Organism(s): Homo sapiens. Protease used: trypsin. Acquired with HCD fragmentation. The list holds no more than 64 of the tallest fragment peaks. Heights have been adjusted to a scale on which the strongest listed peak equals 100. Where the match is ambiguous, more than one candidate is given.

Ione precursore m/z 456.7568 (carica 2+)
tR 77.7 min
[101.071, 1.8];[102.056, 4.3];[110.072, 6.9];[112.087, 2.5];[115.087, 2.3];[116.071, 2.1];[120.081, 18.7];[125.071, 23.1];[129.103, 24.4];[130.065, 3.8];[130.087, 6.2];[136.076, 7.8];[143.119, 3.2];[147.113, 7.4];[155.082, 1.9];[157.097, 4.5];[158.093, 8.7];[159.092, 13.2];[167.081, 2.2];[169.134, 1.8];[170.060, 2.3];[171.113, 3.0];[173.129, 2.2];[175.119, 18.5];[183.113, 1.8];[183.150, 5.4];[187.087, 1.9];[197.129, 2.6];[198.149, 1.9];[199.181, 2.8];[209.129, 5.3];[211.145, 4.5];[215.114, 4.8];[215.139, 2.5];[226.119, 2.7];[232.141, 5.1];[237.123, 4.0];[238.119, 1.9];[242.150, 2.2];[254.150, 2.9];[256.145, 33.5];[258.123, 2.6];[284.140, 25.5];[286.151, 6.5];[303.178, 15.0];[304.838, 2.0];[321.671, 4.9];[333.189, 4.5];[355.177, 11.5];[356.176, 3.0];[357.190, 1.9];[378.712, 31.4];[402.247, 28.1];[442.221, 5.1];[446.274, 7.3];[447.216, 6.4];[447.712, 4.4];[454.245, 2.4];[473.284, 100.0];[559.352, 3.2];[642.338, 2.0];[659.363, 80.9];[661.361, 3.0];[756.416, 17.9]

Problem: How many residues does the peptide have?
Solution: It has 8 residues.

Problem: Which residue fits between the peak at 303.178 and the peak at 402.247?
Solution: For a gap of 99.069, the match is valine (V), with residue mass 99.068.

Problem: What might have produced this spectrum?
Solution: (+43.01)-LPWAVAGR
Conf.: 0.99

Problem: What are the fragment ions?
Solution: imm. R-NH3 = 112.087, a1 = 129.103, internal AV-CO = 143.119, b1 = 157.097, y1-NH3 = 158.093, imm. W = 159.092, internal AV = 171.113, y1 = 175.119, y2-NH3 = 215.114, y2 = 232.141, internal AVA = 242.150, b2 = 254.150, internal PW-CO = 256.145, internal WA = 258.123, internal PW = 284.140, y3-NH3 = 286.151, y3 = 303.178, y6-NH3^2 = 321.671, internal PWA = 355.177, internal WAV = 357.190, y7^2 = 378.712, y4 = 402.247, internal PWAV = 454.245, y5 = 473.284, y6-NH3 = 642.338, y6 = 659.363, y7 = 756.416

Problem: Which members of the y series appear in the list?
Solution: y1, y2, y3, y4, y5, y6 and y7.

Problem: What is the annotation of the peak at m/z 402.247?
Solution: The ion at m/z 402.247 is y4, corresponding to the last 4 residues (VAGR), charge 1+.

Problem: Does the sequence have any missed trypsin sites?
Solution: Count: 0.